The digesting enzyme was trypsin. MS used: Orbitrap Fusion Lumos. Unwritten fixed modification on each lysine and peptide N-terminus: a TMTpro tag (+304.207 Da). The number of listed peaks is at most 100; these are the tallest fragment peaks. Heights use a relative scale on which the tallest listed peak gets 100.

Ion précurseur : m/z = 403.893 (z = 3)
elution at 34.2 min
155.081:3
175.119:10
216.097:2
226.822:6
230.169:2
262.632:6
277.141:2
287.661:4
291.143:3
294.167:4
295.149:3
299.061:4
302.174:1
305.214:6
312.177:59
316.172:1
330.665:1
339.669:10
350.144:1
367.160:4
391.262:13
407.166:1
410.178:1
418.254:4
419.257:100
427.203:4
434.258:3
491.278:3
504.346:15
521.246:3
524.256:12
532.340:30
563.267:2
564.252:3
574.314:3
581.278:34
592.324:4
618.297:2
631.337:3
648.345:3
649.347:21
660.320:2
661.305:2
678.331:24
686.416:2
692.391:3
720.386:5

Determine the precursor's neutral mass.
Neutral mass: 1208.657 Da; formula: (m/z − 1.00728) × 3.

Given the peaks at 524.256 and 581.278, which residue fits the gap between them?
The gap amounts to 57.022; the matching residue is glycine (G) at residue mass 57.021.

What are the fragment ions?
{"y1": 175.119, "y2": 312.177, "y3": 427.203, "y4": 524.256, "y4^2": 262.632, "y5": 581.278, "y5^2": 291.143, "y6": 678.331, "y6^2": 339.669, "b1": 419.257, "b2": 532.340, "b4": 686.416, "y2-H2O": 294.167, "y2-NH3": 295.149, "y3-NH3": 410.178, "y5-H2O": 563.267, "y5-NH3": 564.252, "y6-H2O": 660.320, "y6-NH3": 661.305, "y6-H2O^2": 330.665, "a1": 391.262, "a2": 504.346, "int. PG": 155.081, "int. PDH": 350.144, "int. PGPD": 367.160, "int. GPDH": 407.166, "whole tag": 305.214}

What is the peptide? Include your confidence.
NLPGPDHR (0.99)

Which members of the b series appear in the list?
b1, b2 and b4.

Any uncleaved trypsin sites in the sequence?
The peptide contains none.

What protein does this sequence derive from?
Putative N-acetylneuraminic acid synthetase (neuB, Q6MMF1), residues 254 to 261.